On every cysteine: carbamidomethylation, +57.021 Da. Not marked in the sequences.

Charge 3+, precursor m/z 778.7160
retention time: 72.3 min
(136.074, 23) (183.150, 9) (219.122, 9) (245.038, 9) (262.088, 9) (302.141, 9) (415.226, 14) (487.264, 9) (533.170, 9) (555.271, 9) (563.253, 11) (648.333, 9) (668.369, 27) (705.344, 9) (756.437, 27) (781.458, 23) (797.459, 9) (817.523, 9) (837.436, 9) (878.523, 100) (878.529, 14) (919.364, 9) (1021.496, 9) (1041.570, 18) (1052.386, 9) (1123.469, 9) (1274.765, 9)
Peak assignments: 136.074 (imm(Y)), 668.369 (y6), 781.458 (y7), 878.523 (y8), 919.364 (b7-H2O), 1041.570 (y9)
Possible identities:
1. VFQCLCEDQLYPLIGFFGK (60%)
Neutral mass: 2333.126 Da

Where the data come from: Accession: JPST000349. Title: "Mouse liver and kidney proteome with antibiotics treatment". The sample was obtained from Mus musculus. Proteolysis was carried out with trypsin. What were the spectra measured on? TripleTOF 5600.